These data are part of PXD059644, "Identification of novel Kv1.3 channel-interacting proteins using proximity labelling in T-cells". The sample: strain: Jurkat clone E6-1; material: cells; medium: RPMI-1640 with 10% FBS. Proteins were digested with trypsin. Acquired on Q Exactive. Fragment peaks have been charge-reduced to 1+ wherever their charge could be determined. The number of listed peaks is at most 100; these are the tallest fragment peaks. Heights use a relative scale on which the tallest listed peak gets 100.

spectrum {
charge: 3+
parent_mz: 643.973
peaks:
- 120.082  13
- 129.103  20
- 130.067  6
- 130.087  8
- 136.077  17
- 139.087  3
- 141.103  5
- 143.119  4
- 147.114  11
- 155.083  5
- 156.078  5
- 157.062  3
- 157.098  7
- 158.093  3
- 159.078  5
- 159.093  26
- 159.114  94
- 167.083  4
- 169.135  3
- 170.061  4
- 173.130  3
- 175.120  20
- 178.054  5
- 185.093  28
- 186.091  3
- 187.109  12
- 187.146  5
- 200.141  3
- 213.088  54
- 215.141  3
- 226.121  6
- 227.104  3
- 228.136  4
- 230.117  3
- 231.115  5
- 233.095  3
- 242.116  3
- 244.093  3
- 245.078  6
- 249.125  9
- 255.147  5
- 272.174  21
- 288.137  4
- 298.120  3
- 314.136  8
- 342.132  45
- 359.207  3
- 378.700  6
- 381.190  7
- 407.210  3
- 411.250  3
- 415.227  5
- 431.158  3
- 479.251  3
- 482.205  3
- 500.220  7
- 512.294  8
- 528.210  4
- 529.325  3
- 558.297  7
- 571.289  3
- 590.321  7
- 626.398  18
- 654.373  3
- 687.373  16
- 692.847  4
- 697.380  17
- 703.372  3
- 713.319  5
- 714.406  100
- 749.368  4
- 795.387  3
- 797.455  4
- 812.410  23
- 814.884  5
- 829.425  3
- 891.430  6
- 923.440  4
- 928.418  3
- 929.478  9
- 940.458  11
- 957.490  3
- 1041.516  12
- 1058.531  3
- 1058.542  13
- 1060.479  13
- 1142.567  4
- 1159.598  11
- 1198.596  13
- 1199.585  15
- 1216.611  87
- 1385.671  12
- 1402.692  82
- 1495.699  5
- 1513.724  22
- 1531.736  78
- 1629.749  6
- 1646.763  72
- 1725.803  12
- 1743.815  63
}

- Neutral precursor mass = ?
  1928.897 Da. Working: subtract the proton mass 1.00728 from the m/z, then multiply by 3.

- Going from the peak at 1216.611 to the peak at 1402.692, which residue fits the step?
  Between the peaks lies a gap of 186.081, matching tryptophan (W), for which the residue mass is 186.079.

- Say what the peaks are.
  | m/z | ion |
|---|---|
| 158.093 | y1-NH3 |
| 159.078 | GT internal |
| 159.093 | immonium W |
| 159.114 | a2 |
| 175.120 | y1 |
| 185.093 | PD-CO internal |
| 187.109 | b2 |
| 213.088 | PD internal |
| 230.117 | TQ internal |
| 244.093 | QD internal |
| 245.078 | DE internal |
| 255.147 | y2-NH3 |
| 272.174 | y2 |
| 342.132 | PDE internal |
| 411.250 | y3-NH3 |
| 431.158 | DEW internal |
| 479.251 | y8 2+ |
| 512.294 | y4-NH3 |
| 528.210 | PDEW internal |
| 529.325 | y4 |
| 571.289 | y10-H2O 2+ |
| 692.847 | y12-H2O 2+ |
| 697.380 | y6-NH3 |
| 714.406 | y6 |
| 812.410 | y7-NH3 |
| 814.884 | y14-H2O 2+ |
| 940.458 | y8-NH3 |
| 957.490 | y8 |
| 1041.516 | y9-NH3 |
| 1058.531 | y9 |
| 1142.567 | y10-NH3 |
| 1159.598 | y10 |
| 1198.596 | y11-H2O |
| 1199.585 | y11-NH3 |
| 1216.611 | y11 |
| 1385.671 | y12-NH3 |
| 1402.692 | y12 |
| 1513.724 | y13-H2O |
| 1531.736 | y13 |
| 1629.749 | y14-NH3 |
| 1646.763 | y14 |
| 1725.803 | y15-H2O |
| 1743.815 | y15 |

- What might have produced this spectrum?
  * SVPDEWGTTQDGQTRPR, probability 99%

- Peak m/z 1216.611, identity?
  At m/z 1216.611: y11, corresponding to the last 11 residues (GTTQDGQTRPR), charge 1+.

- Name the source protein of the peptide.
  SEC23-interacting protein (SEC23IP, Q9Y6Y8), residues 406 to 422.